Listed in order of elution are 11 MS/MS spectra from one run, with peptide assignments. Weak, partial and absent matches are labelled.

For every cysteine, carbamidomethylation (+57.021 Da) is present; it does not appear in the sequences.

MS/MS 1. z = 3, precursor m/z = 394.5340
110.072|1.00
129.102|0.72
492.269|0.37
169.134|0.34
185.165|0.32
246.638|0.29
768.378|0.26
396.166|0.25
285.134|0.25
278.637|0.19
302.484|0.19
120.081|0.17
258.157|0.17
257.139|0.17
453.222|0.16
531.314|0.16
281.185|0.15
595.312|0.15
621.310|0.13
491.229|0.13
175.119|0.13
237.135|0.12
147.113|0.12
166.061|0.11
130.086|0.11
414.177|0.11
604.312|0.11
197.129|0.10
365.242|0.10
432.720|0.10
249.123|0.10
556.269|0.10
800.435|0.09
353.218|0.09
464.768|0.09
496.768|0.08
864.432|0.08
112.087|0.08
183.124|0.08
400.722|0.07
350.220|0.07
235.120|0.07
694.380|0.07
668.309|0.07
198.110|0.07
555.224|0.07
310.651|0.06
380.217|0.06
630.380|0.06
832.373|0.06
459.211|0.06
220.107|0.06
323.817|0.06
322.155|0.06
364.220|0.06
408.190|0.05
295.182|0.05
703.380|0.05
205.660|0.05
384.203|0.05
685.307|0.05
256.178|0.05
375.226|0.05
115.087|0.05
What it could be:
  LVHFEPHM[+15.9949]R: 0.85
Peak identities:
- imm H, 110.072
- imm R-NH3, 112.087
- imm F, 120.081
- y1, 175.119
- a2, 185.165
- y4-CH4SO^2, 246.638
- y2-CH4SO, 258.157
- y4^2, 278.637
- y2, 322.155
- y7^3, 323.817
- b3, 350.220
- internal VHF, 384.203
- internal HFE-H2O, 396.166
- internal HFE, 414.177
- y3, 459.211
- y4-CH4SO, 492.269
- y4, 556.269
- y5-CH4SO, 621.310
- y5, 685.307
- y6-CH4SO, 768.378
- y6, 832.373

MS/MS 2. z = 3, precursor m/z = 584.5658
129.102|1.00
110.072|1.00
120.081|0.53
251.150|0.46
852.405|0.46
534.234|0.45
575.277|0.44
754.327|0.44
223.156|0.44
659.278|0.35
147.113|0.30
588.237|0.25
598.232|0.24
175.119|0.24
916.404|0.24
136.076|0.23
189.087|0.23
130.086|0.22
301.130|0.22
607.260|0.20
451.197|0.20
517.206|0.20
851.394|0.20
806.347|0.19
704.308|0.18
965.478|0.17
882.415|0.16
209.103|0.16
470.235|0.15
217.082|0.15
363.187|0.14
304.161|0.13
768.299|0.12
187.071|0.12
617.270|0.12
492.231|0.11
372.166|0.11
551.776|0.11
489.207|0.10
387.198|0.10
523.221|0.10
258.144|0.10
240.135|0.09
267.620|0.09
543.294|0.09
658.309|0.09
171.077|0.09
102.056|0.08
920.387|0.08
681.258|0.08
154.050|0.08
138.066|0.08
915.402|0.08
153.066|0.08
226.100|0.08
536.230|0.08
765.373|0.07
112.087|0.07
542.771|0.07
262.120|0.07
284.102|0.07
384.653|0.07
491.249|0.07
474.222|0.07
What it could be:
  SEYHAAFNSM[+15.9949]MM[+31.9898]ER: 0.45
  SEYHAAFNSM[+15.9949]M[+31.9898]MER: 0.35
  SEYHAAFNSMM[+31.9898]M[+15.9949]ER: 0.10
The peaks do not settle the modification site.
Peak identities, assuming the first:
- imm E, 102.056
- imm H, 110.072
- imm R-NH3, 112.087
- imm F, 120.081
- imm Y, 136.076
- y1, 175.119
- a2, 189.087
- b2, 217.082
- y2, 304.161
- internal YHA, 372.166
- a4, 489.207
- b4, 517.206
- b5, 588.237
- y4, 598.232
- b6, 659.278
- y6-CH4SO, 768.299
- b7, 806.347
- b8, 920.387

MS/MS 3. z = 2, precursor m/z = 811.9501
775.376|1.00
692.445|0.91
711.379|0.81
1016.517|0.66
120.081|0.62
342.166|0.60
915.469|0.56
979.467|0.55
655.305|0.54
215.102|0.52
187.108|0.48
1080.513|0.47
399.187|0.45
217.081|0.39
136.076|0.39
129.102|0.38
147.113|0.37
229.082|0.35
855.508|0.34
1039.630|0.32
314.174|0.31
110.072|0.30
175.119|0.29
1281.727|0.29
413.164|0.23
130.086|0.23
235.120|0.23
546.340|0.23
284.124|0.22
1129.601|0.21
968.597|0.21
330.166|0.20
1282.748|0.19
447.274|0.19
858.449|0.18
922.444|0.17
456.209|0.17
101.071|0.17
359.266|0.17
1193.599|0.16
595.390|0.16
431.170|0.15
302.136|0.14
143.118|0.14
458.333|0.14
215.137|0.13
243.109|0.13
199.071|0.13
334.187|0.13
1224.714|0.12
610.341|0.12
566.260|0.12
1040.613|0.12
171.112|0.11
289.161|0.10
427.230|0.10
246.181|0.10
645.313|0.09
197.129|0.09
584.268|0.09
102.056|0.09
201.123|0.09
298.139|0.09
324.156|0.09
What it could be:
  [+27.9949]-EALGGQALYPHVLVK: 0.90
Peak identities:
- imm Q, 101.071
- imm E, 102.056
- imm H, 110.072
- y1-H2O, 129.102
- y1-NH3, 130.086
- imm Y, 136.076
- y1, 147.113
- b2, 229.082
- internal GGQ, 243.109
- y2, 246.181
- a3, 314.174
- b3-H2O, 324.156
- internal PHV, 334.187
- b3, 342.166
- y3, 359.266
- b4, 399.187
- internal PHVL, 447.274
- b5, 456.209
- y4, 458.333
- internal PHVLV, 546.340
- b6-H2O, 566.260
- b6, 584.268
- y5, 595.390
- b7, 655.305
- y6, 692.445
- y7, 855.508
- y8, 968.597
- y9, 1039.630
- y11, 1224.714
- y12, 1281.727

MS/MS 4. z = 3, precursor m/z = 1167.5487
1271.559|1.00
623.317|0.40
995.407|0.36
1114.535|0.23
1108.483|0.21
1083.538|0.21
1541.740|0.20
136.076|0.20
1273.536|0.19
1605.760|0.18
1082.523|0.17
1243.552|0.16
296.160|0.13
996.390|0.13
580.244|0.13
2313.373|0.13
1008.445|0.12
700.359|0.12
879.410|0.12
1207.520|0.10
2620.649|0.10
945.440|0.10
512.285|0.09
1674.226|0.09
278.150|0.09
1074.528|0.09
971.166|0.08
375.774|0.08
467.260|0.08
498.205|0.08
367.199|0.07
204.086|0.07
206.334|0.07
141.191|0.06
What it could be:
  RSESYQEDIYPPTAGAQPSLTAQEWLSGM[+15.9949]NR via the M+2 peak: 0.60
Peak identities:
- imm Y, 136.076
- internal PPT-H2O, 278.150
- internal PPT, 296.160
- b8^2, 498.205
- y5, 580.244
- y7, 879.410
- b8, 995.407
- y8, 1008.445
- b9, 1108.483
- y21^2, 1114.535
- a10, 1243.552
- b10, 1271.559
- y14, 1605.760

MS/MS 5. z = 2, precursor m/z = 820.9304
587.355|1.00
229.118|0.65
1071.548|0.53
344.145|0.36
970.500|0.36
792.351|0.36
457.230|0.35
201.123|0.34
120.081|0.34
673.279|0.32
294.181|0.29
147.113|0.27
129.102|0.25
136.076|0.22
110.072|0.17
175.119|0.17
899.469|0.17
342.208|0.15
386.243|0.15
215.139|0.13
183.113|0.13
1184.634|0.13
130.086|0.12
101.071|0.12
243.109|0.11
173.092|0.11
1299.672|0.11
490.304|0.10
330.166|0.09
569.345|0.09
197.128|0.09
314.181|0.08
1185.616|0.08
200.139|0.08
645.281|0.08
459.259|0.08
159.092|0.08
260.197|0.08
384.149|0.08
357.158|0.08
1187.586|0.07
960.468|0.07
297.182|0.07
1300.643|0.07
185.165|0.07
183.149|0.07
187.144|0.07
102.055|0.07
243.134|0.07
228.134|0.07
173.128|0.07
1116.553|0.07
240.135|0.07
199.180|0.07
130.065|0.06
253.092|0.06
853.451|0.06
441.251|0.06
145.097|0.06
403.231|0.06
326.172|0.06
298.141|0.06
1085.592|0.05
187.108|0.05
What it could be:
  LDLDLTAD[-18.0106]SQPPVFK: 0.75
  LDLDLTADS[-18.0106]QPPVFK: 0.15
The peaks do not settle the modification site.
Peak identities, assuming the first:
- imm Q, 101.071
- imm F, 120.081
- y1-H2O, 129.102
- y1-NH3, 130.086
- internal TA-CO, 145.097
- y1, 147.113
- internal TA, 173.092
- internal LT-CO, 187.144
- internal PV, 197.128
- a2, 201.123
- internal LT, 215.139
- b2, 229.118
- y2, 294.181
- internal DLT, 330.166
- internal DLD, 344.145
- internal AD[-18.0106]SQ, 384.149
- internal PPVF, 441.251
- b4, 457.230
- y4, 490.304
- y5, 587.355
- y8, 899.469
- y9, 970.500
- y10, 1071.548
- y11, 1184.634
- y12, 1299.672

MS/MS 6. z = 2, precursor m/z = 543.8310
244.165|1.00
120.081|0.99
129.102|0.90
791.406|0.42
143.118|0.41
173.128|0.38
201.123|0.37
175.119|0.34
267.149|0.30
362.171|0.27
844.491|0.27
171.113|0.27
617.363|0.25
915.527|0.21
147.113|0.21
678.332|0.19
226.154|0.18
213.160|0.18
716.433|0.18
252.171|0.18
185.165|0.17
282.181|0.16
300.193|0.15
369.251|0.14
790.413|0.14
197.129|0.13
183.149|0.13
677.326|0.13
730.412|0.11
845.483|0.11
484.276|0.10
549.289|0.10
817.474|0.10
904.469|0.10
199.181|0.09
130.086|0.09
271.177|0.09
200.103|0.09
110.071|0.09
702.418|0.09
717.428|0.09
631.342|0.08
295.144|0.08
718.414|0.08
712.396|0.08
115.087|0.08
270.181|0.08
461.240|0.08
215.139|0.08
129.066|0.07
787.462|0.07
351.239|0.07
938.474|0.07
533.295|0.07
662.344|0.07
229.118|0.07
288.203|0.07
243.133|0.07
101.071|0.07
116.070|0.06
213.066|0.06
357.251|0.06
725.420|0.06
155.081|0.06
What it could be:
  [+27.9949]-IKVDFVIPK: 0.90
Peak identities:
- imm F, 120.081
- y1-H2O, 129.102
- y1-NH3, 130.086
- y1, 147.113
- y2-H2O, 226.154
- y2, 244.165
- b2-H2O, 252.171
- b2, 270.181
- b3-H2O, 351.239
- y3, 357.251
- internal VDF, 362.171
- b3, 369.251
- internal VDFV, 461.240
- b4, 484.276
- b5, 631.342
- a6, 702.418
- b6-H2O, 712.396
- y6, 718.414
- b6, 730.412
- y7, 817.474

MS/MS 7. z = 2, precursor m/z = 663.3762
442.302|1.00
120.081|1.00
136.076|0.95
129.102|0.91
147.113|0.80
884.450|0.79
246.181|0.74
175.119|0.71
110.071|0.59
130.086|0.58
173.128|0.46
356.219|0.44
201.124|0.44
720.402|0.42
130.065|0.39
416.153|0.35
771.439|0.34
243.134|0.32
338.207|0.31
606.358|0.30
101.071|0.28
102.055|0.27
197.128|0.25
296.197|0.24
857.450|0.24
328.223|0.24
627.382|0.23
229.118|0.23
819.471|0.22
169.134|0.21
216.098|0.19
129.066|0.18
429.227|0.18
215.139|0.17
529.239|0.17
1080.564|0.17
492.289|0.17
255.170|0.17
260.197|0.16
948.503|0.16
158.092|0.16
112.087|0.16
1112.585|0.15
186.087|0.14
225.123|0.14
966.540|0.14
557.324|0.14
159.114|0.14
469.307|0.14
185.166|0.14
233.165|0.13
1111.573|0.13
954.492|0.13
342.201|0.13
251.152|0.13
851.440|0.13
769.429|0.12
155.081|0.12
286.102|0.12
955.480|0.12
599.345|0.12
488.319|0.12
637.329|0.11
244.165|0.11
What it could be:
  [+27.9949]-LTLLHYDPVVK: 0.80
  LT[+27.9949]LLHYDPVVK: 0.05
The peaks do not settle the modification site.
Peak identities, assuming the first:
- imm H, 110.071
- y1-H2O, 129.102
- y1-NH3, 130.086
- imm Y, 136.076
- y1, 147.113
- internal PV-CO, 169.134
- internal PV, 197.128
- a2, 215.139
- b2-H2O, 225.123
- b2, 243.134
- y2, 246.181
- internal LH, 251.152
- internal PVV, 296.197
- a3, 328.223
- b3-H2O, 338.207
- b3, 356.219
- internal HYD, 416.153
- y7^2, 429.227
- y4, 442.302
- b4, 469.307
- internal LHYD, 529.239
- y5, 557.324
- b5, 606.358
- y6, 720.402
- b6, 769.429
- y7, 857.450
- b7, 884.450
- b9, 1080.564

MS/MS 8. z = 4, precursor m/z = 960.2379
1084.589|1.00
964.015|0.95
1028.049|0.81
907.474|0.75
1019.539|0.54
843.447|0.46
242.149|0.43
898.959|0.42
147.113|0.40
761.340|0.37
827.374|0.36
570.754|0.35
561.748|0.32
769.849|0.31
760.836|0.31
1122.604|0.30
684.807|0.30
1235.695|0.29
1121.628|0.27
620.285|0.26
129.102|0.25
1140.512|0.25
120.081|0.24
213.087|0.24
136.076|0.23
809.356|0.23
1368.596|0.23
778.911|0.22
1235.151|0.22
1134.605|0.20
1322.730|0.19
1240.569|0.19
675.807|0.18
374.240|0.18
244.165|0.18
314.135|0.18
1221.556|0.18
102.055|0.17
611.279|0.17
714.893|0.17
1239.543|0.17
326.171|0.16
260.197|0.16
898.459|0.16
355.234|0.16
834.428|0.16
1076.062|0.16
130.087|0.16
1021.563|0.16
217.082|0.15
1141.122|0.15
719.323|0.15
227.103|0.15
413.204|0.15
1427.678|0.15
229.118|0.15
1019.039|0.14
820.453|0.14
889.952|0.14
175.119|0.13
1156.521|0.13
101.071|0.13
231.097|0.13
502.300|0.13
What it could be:
  ETIM[+15.9949]AHQPTDVESTLLQLQEQNTAIREELNQLK via the M+1 peak: 0.98
Peak identities:
- imm Q, 101.071
- a1, 102.055
- y1-H2O, 129.102
- y1-NH3, 130.087
- y1, 147.113
- b2-H2O, 213.087
- internal TD, 217.082
- internal VE, 229.118
- b2, 231.097
- internal LQ, 242.149
- y2, 260.197
- internal PTD, 314.135
- b3-H2O, 326.171
- internal LLQ, 355.234
- internal PTDV, 413.204
- y4, 502.300
- b10-H2O^2, 561.748
- b10^2, 570.754
- b11-H2O^2, 611.279
- b11^2, 620.285
- b12-H2O^2, 675.807
- b12^2, 684.807
- y12^2, 714.893
- b13-H2O^2, 719.323
- b14-H2O^2, 769.849
- y13^2, 778.911
- b7-H2O, 809.356
- b7, 827.374
- y14-H2O^2, 834.428
- y14^2, 843.447
- y15-H2O^2, 898.459
- y15-NH3^2, 898.959
- y15^2, 907.474
- y16^2, 964.015
- y17-H2O^2, 1019.039
- y17-NH3^2, 1019.539
- y17^2, 1028.049
- y18-NH3^2, 1076.062
- y18^2, 1084.589
- b10, 1140.512
- y19^2, 1141.122
- b11-H2O, 1221.556
- y21^2, 1235.151
- b12, 1368.596

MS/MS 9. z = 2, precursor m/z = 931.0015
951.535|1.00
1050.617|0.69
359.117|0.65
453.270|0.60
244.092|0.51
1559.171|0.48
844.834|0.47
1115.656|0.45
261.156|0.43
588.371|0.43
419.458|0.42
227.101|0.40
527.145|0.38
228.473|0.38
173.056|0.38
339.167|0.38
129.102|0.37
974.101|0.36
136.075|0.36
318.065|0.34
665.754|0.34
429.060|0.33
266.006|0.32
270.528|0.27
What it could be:
  N[+0.9840]GADPELLVYTVTLINK: 0.90
Peak identities:
- y1-H2O, 129.102
- imm Y, 136.075
- b2, 173.056
- internal PE, 227.101
- b3, 244.092
- y2, 261.156
- b4, 359.117
- internal PELL, 453.270
- y5, 588.371
- y8, 951.535
- y9, 1050.617

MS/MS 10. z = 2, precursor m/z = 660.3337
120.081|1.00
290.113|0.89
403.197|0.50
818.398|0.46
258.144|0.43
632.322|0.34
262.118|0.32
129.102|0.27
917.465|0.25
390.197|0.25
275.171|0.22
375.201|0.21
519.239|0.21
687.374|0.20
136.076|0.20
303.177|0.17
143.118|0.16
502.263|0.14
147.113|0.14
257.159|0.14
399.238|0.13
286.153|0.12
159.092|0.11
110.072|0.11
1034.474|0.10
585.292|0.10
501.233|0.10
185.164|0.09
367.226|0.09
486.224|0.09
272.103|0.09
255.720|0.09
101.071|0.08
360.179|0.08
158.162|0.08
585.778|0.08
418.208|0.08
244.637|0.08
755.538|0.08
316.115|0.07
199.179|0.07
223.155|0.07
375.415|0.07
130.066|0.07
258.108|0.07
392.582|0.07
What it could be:
  [+27.9949]-NFIVWLEDQK: 0.90
Peak identities:
- imm Q, 101.071
- imm F, 120.081
- y1-H2O, 129.102
- y1, 147.113
- imm W, 159.092
- y2-H2O, 257.159
- y2-NH3, 258.144
- a2, 262.118
- b2-H2O, 272.103
- y2, 275.171
- internal VW, 286.153
- b2, 290.113
- a3, 375.201
- y3, 390.197
- internal IVW, 399.238
- b3, 403.197
- y4-H2O, 501.233
- b4, 502.263
- y4, 519.239
- y5, 632.322
- y6, 818.398
- y7, 917.465

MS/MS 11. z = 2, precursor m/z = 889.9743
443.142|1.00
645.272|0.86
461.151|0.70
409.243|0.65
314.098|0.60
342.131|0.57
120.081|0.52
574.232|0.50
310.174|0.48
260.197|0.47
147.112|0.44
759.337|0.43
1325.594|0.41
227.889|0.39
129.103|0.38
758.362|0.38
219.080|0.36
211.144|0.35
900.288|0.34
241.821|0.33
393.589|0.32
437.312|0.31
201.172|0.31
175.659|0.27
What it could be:
  [+27.9949]-TDSEIALLEGLTVVYK: 0.40
Peak identities:
- y1-H2O, 129.103
- y1, 147.112
- y2, 310.174
- b3-H2O, 314.098
- y3, 409.243
- b4-H2O, 443.142
- b4, 461.151
- b5, 574.232
- b6, 645.272
- b7, 758.362

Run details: Organism: Homo sapiens. Conditions of this sample: strain: VCaP; material: prostate cancer cell line. enzyme=trypsin. The spectra come from Q Exactive Plus, and fragmentation was by HCD.